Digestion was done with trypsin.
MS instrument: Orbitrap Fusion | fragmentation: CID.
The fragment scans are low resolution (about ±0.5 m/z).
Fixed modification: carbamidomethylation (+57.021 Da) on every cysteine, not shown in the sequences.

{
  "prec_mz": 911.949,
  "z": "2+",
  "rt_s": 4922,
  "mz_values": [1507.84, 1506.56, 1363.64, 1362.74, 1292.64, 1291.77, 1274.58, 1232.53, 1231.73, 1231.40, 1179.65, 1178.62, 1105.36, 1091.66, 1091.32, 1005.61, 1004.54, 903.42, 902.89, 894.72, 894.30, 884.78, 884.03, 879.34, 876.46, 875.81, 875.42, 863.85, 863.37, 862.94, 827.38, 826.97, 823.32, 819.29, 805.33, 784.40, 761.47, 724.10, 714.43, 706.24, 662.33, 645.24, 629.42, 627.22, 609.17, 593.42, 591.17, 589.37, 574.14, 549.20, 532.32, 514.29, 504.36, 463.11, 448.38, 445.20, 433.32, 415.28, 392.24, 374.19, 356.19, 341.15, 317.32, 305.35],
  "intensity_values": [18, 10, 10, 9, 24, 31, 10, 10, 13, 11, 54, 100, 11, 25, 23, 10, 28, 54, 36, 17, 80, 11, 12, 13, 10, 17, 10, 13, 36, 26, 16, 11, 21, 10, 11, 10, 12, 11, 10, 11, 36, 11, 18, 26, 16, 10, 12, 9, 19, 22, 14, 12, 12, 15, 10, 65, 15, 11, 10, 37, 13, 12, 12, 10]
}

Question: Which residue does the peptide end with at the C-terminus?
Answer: Residue: arginine (R).

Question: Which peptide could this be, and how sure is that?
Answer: GAGTSSALSSNEVLTMAAR - confident

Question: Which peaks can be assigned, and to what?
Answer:
  317.32 y3
  356.19 b5-H2O
  374.19 b5
  433.32 a6
  448.38 y4
  504.36 a7
  514.29 b7-H2O
  532.32 b7
  549.20 y5
  627.22 b8-H2O
  645.24 b8
  662.33 y6
  714.43 b9-H2O
  761.47 y7
  903.42 parent-H2O++
  1004.54 y9
  1005.61 y9 13C
  1091.66 y10
  1178.62 y11
  1179.65 y11 13C
  1274.58 b14
  1291.77 y12
  1292.64 y12 13C
  1362.74 y13
  1363.64 y13 13C
  1506.56 b16

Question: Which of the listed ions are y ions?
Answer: y3, y4, y5, y6, y7, y9, y10, y11, y12 and y13.

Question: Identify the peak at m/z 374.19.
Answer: mz=374.19; ion=b5; description=the first 5 residues (GAGTS), charge 1+

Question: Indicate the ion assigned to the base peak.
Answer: m/z 1178.62 represents y11, namely the last 11 residues (SSNEVLTMAAR), charge 1+.